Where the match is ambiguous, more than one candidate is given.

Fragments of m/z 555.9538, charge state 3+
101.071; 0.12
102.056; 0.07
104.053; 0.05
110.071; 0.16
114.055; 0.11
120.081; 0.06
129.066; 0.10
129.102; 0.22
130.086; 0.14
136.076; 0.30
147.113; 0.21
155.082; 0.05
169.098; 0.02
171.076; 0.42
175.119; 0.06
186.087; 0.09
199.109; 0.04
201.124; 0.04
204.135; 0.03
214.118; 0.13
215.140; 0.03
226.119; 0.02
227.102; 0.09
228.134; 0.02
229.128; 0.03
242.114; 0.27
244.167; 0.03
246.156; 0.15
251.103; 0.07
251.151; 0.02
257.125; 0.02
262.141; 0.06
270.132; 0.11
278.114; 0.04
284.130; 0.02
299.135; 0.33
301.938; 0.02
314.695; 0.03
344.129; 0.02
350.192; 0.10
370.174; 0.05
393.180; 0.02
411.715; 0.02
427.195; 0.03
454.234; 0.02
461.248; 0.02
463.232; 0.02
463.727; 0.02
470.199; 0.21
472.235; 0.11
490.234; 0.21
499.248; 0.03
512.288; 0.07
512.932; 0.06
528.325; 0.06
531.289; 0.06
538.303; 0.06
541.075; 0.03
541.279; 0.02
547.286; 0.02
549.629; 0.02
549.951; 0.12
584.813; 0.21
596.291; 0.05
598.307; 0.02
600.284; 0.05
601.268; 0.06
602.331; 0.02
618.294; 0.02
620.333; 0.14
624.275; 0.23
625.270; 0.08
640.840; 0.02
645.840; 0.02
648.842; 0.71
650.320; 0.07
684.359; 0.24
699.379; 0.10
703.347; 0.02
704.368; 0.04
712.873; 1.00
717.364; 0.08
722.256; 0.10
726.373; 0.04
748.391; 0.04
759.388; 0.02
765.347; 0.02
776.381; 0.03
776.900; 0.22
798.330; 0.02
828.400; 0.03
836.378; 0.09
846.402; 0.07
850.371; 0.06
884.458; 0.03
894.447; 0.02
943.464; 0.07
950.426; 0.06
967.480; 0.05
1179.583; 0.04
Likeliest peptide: (ac)-AGAGAGAGARGGAPAGVEAR
Estimated probability: 0.99
PTMs: acetylation on the N-terminus
Molecular formula: C67H112N26O24
Intensity explained: 54%
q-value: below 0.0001
Protein match: Mitochondrial carrier homolog 1 (Mtch1, Q791T5)
Residues: 20-39
Order taken from the database: G8-R10, G11-A13, G16-E18
What each peak is:
712.873  y17(2+)
648.842  y15(2+)
171.076  b2
299.135  b4
242.114  b3
684.359  y16(2+)
776.900  y19(2+)
584.813  y13(2+)
246.156  y2
620.333  y14(2+)
214.118  a3
549.951  prec-H2O(3+)
101.071  internal GA-CO
114.055  b1
699.379  y7
129.066  internal GA
350.192  y7(2+)
186.087  internal GAG
102.056  immonium E
175.119  y1
531.289  y5
370.174  b5
967.480  b13
748.391  y18(2+)
884.458  y10
229.128  y2-NH3
427.195  b6
257.125  internal GAGA
602.331  y6
228.134  internal AGV
226.119  internal GAP
169.098  internal AP

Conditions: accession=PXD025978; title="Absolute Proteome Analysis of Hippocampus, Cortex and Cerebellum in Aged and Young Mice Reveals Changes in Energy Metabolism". The sample was taken from Mus musculus. Sample conditions: strain: C57BL/10J; extract: SDS lysate, MED FASP LysC and trypsin digest. Proteins were subjected to digestion with trypsin. The measurements used Q Exactive HF as the mass spectrometer and HCD for fragmentation.